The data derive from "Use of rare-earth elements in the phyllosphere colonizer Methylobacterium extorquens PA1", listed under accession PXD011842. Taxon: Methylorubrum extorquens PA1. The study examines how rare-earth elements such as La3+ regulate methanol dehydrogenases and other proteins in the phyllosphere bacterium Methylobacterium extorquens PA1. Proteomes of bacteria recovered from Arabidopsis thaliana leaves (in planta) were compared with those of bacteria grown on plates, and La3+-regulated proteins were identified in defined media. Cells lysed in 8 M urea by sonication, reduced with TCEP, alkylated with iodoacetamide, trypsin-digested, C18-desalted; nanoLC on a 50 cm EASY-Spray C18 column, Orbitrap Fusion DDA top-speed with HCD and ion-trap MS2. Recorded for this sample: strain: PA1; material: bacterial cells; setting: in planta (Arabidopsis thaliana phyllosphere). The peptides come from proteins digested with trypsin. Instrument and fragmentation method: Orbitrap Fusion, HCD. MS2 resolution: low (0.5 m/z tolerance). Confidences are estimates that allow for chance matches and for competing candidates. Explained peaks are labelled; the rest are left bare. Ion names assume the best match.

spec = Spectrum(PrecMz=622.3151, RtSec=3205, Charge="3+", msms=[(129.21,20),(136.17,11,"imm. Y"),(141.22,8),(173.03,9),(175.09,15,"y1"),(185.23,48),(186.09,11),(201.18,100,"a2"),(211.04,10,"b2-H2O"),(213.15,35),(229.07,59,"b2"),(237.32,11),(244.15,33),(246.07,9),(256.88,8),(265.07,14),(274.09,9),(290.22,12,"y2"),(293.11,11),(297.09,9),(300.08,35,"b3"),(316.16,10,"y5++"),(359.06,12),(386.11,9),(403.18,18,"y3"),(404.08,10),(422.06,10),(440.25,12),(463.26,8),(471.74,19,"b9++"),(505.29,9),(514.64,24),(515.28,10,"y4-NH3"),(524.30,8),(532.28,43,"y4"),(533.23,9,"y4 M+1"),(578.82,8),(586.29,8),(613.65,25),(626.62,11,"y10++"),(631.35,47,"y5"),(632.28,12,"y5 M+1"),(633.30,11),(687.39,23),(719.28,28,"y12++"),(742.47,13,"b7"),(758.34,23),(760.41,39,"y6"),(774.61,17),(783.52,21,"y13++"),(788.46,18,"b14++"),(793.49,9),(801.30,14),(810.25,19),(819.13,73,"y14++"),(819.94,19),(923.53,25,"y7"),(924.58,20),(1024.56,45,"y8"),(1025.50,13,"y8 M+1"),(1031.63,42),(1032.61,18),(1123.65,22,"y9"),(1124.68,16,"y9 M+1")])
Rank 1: DLAEGQKVTYEVEIDR
Confidence: 99%
Modifications: none
Monoisotopic mass: 1863.9214 Da
Mass error: +1.1 ppm
Intensity explained: 55%
Bonds covered: 13 of 15
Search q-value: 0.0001
Measured neutral mass: 1863.923 Da
Order not fixed by the main ion series: D1-L2, G5-Q6